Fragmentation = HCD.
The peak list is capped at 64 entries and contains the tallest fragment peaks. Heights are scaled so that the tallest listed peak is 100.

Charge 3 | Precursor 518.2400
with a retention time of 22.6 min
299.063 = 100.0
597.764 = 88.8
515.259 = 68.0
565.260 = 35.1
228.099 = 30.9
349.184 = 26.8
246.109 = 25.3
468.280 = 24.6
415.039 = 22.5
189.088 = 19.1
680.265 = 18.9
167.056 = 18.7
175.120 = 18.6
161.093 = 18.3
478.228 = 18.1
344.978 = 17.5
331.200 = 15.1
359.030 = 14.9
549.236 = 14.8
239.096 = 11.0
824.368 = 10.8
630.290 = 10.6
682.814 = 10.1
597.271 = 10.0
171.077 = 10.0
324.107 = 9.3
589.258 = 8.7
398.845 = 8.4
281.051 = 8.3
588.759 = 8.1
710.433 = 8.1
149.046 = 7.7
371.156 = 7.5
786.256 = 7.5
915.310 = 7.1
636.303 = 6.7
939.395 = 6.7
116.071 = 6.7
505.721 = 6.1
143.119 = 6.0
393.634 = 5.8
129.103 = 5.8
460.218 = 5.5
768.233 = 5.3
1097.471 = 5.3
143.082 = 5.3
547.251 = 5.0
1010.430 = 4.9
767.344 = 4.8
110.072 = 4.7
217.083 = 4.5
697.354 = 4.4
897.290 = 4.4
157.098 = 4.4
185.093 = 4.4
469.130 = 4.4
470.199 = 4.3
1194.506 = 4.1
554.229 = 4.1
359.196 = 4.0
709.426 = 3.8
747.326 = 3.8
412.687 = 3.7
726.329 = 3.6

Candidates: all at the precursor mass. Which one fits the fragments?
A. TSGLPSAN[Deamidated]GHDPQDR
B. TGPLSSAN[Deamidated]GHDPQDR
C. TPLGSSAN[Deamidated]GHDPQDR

A. Count of matched b and y ions: 19 for A, 13 for B and 13 for C.

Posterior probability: 0.99
Labelled peaks:
| m/z | ion |
|---|---|
| 110.072 | immonium H |
| 157.098 | internal PS-28 |
| 161.093 | a2 |
| 171.077 | b2-18 |
| 175.120 | y1 |
| 185.093 | internal PS |
| 189.088 | b2 |
| 228.099 | b3-18 |
| 246.109 | b3 |
| 331.200 | a4 |
| 359.196 | b4 |
| 371.156 | internal PSAN[Deamidated] |
| 412.687 | y7(2+) |
| 470.199 | y8(2+) |
| 505.721 | y9(2+) |
| 515.259 | y4 |
| 549.236 | y10(2+) |
| 588.759 | y11-18(2+) |
| 589.258 | y11-17(2+) |
| 597.764 | y11(2+) |
| 630.290 | y5 |
| 682.814 | y13(2+) |
| 726.329 | y14(2+) |
| 767.344 | y6 |
| 824.368 | y7 |
| 939.395 | y8 |
| 1010.430 | y9 |
| 1097.471 | y10 |
| 1194.506 | y11 |